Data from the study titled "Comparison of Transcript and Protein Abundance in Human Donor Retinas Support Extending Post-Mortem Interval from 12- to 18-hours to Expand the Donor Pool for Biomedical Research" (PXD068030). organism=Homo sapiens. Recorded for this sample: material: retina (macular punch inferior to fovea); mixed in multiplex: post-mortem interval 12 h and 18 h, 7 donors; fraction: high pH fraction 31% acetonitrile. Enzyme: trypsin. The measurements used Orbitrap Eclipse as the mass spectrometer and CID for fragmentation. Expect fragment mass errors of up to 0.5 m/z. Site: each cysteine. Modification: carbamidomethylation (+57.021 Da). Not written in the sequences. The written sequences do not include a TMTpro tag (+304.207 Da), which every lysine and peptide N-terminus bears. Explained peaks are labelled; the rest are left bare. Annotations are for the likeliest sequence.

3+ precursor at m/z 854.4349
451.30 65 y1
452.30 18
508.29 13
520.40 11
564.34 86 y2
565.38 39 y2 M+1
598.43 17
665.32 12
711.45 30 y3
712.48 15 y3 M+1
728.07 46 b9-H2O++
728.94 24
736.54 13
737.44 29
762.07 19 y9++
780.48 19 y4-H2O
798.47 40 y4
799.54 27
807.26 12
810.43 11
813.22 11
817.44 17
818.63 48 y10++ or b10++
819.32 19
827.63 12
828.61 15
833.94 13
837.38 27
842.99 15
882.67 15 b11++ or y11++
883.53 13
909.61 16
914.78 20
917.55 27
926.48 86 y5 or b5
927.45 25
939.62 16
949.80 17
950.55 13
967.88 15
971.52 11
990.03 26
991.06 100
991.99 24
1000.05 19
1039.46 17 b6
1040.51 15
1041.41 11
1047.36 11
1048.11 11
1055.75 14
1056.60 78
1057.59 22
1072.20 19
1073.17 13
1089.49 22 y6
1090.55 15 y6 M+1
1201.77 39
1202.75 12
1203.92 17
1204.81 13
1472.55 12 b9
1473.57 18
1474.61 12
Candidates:
#1 FSEEELCSWYQSFLK - 99%
PTMs: only the fixed ones
Chemical formula: C106[13C]14H175N21[15N]4O34S
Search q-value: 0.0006
Protein match: Recoverin (RCVRN, P35243)
Position in protein: 23-37
Observed mass: 2560.283 Da
Order not fixed by the main ion series: F1-L6, C7-W9, Y10-Q11